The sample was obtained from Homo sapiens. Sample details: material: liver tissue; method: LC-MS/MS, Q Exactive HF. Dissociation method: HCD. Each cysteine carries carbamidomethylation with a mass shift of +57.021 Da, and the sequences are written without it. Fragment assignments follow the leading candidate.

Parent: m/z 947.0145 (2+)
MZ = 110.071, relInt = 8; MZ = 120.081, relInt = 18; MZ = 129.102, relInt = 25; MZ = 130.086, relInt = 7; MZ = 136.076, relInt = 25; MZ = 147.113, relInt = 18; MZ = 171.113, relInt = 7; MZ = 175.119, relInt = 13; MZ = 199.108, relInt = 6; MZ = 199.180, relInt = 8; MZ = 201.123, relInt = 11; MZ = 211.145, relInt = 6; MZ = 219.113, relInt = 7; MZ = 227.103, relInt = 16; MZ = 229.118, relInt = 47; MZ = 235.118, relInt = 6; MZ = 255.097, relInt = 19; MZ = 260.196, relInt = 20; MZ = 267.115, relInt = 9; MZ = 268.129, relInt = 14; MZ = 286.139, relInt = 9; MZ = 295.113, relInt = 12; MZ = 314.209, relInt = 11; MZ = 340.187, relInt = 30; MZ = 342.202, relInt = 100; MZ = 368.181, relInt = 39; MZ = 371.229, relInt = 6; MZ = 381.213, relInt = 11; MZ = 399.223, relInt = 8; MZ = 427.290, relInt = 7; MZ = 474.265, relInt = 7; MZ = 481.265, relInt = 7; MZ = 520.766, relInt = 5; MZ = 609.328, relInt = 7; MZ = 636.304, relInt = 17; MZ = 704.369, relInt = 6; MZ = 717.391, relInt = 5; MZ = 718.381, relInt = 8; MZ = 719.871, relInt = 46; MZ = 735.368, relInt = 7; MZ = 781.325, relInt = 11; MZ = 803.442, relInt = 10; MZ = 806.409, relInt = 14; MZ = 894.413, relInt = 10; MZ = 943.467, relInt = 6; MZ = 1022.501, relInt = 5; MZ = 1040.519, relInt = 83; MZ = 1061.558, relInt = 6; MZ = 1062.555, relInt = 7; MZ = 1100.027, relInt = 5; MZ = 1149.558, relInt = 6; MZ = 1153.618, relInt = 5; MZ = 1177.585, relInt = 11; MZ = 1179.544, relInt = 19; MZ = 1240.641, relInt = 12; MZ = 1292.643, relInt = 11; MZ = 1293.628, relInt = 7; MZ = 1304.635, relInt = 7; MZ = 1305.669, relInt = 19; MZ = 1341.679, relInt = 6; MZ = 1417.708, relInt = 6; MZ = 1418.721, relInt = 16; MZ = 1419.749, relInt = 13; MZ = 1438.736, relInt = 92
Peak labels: 147.113 (y1 +K), 260.196 (y2 +I), 636.304 (y5 +TCD), 735.368 (y6 +V), 806.409 (y7 +A), 943.467 (y8 +H), 1040.519 (y9 +P), 520.766 (y9++), 1240.641 (y11 +SL), 1341.679 (y12 +T), 1438.736 (y13 +P), 719.871 (y13++), 229.118 (b2 +ID), 342.202 (b3 +L), 129.102 (y1-H2O), 130.086 (y1-NH3), 1022.501 (y9-H2O), 201.123 (a2), 314.209 (a3), 171.113 (internal AV), 199.108 (internal PT), 211.145 (internal LP), 235.118 (internal PH), 268.129 (internal PTS-H2O), 286.139 (internal PTS), 399.223 (internal LPTS), 110.071 (immonium H)
Peptide: IDLLPTSLPHAVTCDIK
Confidence in the match: 99%
PTMs: only the fixed ones | Elemental formula: C84H141N21O26S | Theoretical neutral mass: 1892.0077 Da | Mass error: +3.5 ppm | Protein's organism: Homo sapiens | Precursor neutral mass: 1892.014 Da